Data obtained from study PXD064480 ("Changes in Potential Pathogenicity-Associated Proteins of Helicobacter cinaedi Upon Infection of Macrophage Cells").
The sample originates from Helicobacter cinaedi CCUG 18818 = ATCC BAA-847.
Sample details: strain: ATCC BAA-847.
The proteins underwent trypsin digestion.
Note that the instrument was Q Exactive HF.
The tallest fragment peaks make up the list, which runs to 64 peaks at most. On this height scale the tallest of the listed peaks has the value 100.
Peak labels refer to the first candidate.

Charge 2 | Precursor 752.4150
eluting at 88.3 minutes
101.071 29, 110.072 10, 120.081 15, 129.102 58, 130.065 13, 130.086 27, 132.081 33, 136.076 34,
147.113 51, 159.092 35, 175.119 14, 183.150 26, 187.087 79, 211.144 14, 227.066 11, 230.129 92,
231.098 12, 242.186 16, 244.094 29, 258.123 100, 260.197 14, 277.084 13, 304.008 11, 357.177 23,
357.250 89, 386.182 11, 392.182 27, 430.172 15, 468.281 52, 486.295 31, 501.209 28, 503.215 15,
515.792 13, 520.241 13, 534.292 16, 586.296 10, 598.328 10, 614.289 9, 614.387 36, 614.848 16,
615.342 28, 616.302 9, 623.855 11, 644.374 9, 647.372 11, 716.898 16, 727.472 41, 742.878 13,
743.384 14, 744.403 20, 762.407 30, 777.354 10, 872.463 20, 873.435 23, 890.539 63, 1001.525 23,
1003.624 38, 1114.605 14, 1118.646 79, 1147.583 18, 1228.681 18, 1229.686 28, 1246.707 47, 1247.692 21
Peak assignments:
y1 147.113
y2 260.197
y3 357.250
y4 486.295
y5 614.387
y6 727.472
y7 890.539
y8 1003.624
y9 1118.646
y10 1246.707
y10^2+ 623.855
y11^2+ 716.898
b2 258.123
b3 386.182
b4 501.209
b5 614.289
b6 777.354
b9 1147.583
y1-18 129.102
y1-17 130.086
y2-18 242.186
y4-18 468.281
y10-17 1229.686
y10-18^2+ 614.848
y10-17^2+ 615.342
a2 230.129
a5 586.296
int PI-28 183.150
int PI 211.144
int QD 244.094
int QDL 357.177
int DLY 392.182
int WQD 430.172
int QDLY 520.241
int YLKE 534.292
immonium Q 101.071
immonium Y 136.076
immonium W 159.092
Suggested sequence: AWQDLYLKEPIK (very high, 99%)
Formula: C72H110N16O19
Precursor mass error: +1.4 ppm
Intensity explained: 73%
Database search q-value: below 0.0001
Residues whose order the peaks leave open: none